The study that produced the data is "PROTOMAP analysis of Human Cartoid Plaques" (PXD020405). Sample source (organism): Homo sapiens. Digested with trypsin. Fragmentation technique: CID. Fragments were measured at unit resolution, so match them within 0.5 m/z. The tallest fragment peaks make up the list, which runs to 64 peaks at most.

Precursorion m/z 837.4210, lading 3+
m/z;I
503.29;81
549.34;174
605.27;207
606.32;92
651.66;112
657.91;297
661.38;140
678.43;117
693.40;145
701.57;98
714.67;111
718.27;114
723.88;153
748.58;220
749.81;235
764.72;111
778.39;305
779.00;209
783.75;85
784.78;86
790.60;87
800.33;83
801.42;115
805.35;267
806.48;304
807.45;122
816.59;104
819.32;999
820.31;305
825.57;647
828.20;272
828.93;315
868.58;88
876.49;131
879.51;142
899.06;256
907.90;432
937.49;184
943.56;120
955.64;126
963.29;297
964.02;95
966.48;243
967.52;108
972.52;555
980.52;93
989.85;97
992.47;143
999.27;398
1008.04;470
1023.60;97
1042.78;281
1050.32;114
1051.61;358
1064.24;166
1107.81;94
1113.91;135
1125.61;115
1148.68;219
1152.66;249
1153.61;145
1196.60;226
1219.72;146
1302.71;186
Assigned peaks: {"y19^2": 972.52, "y20^2": 1008.04, "y18^2": 907.90, "y21^2": 1051.61, "y16^2": 828.93, "y15^2": 778.39, "y12^2": 657.91, "y14^2": 749.81, "b13": 1196.60, "b10-18": 937.49, "b6-18": 549.34, "y13^2": 693.40, "y17^2": 879.51, "b10": 955.64, "b7-18": 678.43, "b12": 1125.61}
Peptide: (+27.99)-LGPLSAEGTTGLAPAGQTSEESRPR
Reliability: 0.35